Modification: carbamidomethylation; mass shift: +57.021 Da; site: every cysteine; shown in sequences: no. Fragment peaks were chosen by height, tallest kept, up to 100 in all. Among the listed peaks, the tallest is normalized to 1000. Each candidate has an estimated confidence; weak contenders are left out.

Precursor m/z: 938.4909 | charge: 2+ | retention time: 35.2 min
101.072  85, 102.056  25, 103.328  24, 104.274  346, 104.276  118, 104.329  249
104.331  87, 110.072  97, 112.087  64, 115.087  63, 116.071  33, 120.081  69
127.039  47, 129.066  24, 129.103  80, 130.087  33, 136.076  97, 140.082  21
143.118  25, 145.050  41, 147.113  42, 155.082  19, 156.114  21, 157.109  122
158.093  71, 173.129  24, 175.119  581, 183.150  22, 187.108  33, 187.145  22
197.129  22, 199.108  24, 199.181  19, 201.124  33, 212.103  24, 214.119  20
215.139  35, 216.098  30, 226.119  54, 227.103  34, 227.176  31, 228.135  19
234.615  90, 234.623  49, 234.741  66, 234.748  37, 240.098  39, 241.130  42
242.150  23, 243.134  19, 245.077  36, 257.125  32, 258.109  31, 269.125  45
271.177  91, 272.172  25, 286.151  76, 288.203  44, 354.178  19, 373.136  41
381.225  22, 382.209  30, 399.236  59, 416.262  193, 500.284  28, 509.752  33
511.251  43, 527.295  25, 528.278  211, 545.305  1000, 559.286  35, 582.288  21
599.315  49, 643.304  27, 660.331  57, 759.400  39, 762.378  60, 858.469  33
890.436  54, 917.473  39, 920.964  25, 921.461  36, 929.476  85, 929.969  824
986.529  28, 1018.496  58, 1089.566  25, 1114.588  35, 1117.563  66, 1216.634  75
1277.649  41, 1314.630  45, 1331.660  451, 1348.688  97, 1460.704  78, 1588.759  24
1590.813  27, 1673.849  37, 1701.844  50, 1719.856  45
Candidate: RELEAYQQVVDQ(deam)QLR
Estimated confidence: 0.98
Molecular formula: C80H130N24O28
Neutral mass: 1874.967 Da
Order taken from the database: none
Peak assignments:
101.072	imm Q
102.056	imm E
112.087	imm R-NH3
136.076	imm Y
157.109	y1-H2O
158.093	y1-NH3
175.119	y1
215.139	int EL-CO
228.135	int QV
242.150	int QL
243.134	int EL
245.077	int DQ(deam)
257.125	int QQ
258.109	int Q(deam)Q
269.125	b2-NH3
271.177	y2-NH3
286.151	b2
288.203	y2
373.136	int DQ(deam)Q
381.225	b3-H2O
382.209	b3-NH3
399.236	b3
416.262	y3
500.284	a4
509.752	b8++
511.251	b4-NH3
527.295	y4-H2O
528.278	b4
545.305	y4
559.286	b9++
582.288	b5-NH3
599.315	b5
643.304	y5-NH3
660.331	y5
759.400	y6
762.378	b6
858.469	y7
890.436	b7
929.476	precursor-H2O++
929.969	precursor-NH3++
986.529	y8
1018.496	b8
1089.566	a9
1114.588	y9
1117.563	b9
1216.634	b10
1277.649	y10
1314.630	b11-NH3
1331.660	b11
1348.688	y11
1460.704	b12
1588.759	b13
1590.813	y13
1673.849	a14
1701.844	b14
1719.856	y14

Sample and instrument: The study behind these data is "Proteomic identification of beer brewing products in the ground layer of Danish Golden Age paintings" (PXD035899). Conditions of this sample: material: painting ground layer (canvas). Peptides were produced with trypsin as the protease. Instrument and fragmentation method: Q Exactive HF, HCD.